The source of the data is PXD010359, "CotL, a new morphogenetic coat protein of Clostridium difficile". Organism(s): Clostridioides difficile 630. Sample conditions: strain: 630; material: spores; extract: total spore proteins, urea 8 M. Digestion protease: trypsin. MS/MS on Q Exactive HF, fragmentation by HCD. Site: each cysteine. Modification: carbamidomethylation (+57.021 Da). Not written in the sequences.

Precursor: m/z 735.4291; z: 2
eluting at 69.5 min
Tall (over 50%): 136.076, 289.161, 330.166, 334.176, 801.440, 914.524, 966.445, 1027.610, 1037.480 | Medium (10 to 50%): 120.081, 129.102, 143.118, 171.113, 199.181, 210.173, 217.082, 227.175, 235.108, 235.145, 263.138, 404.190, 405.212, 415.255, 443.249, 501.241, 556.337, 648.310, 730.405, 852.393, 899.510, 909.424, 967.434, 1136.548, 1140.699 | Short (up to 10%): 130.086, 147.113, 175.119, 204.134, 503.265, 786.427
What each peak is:
129.102 → y1-H2O
130.086 → y1-NH3
147.113 → y1
204.134 → y2
217.082 → b2
330.166 → b3
415.255 → a4
443.249 → b4
503.265 → y5
556.337 → b5
730.405 → y7
801.440 → y8
914.524 → y9
1027.610 → y10
1140.699 → y11
First choice: TDLILIAARPAMGK 99%
Mods: none
Chemical formula: C65H116N18O18S
Monoisotopic mass: 1468.8436 Da
Error: +0.1 ppm
Backbone bonds with an ion: 9 of 13
Species: Clostridioides difficile
Measured neutral mass: 1468.844 Da